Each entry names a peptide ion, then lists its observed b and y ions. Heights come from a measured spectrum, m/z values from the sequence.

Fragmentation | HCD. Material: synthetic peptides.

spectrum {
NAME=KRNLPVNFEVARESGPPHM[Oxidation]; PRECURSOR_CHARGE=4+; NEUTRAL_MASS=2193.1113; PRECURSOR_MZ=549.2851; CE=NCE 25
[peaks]
166.053/634 y1
256.669/32 b4++
303.112/27 y2
305.195/140 b5++
354.729/333 b6++
400.165/17 y3
411.751/183 b7++
458.215/67 y12+++
485.285/155 b8++
496.230/46 y13+++
497.218/45 y4
499.230/100 y9++
512.330/107 b4
548.764/999 y10++
554.239/21 y5
561.603/71 y15+++
566.641/139 b15+++
598.992/75 b16+++
599.341/77 b10++
613.285/420 y11++
631.343/31 b17+++
641.271/18 y6
677.029/225 b18+++
686.819/395 y12++
689.346/15 y18+++
708.452/82 b6
743.841/563 y13++
793.375/66 y14++
822.494/45 b7
841.901/38 y15++
849.458/109 b15++
}

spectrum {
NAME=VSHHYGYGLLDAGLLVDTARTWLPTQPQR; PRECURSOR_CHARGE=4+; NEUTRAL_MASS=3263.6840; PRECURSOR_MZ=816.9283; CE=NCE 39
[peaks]
175.119/804 y1
187.108/166 b2
231.116/142 b4++
303.178/103 y2
324.167/300 b3
363.698/90 y6++
400.230/297 y3
422.690/73 b7++
451.201/424 b8++
461.226/406 b4
507.743/362 b9++
528.289/84 y4
564.285/174 b10++
621.799/521 b11++
624.289/316 b5
629.337/137 y5
657.317/127 b12++
677.373/86 y11++
681.310/182 b6
685.828/390 b13++
726.389/919 y6
727.897/999 y12++
785.410/520 y13++
834.944/751 y14++
839.473/148 y7
844.374/128 b7
891.487/748 y15++
901.395/579 b8
948.029/188 y16++
976.539/623 y17++
1012.058/287 y18++
1014.479/453 b9
1025.553/117 y8
1069.571/441 y19++
1070.053/478 b20++
1126.600/311 y9
1370.649/120 b13
}

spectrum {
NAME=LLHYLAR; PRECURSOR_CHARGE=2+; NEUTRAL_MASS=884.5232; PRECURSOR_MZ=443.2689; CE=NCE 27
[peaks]
175.119/46 y1
227.175/75 b2
246.156/18 y2
330.185/999 y5++
359.240/95 y3
364.234/105 b3
386.727/180 y6++
522.303/365 y4
527.298/7 b4
659.362/367 y5
772.446/57 y6
}

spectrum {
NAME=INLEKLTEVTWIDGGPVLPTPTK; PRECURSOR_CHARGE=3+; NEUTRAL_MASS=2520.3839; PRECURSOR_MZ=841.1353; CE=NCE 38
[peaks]
147.113/137 y1
228.134/414 b2
248.160/117 y2
341.218/129 b3
345.213/999 y3
446.261/86 y4
470.261/116 b4
471.269/31 b8++
543.314/869 y5
571.327/51 b10++
598.356/110 b5
656.398/288 y6
711.440/162 b6
812.488/90 b7
852.519/209 y8
909.540/96 y9
941.530/131 b8
966.562/205 y10
1040.599/85 b9
1081.589/356 y11
1141.646/84 b10
1194.673/128 y12
}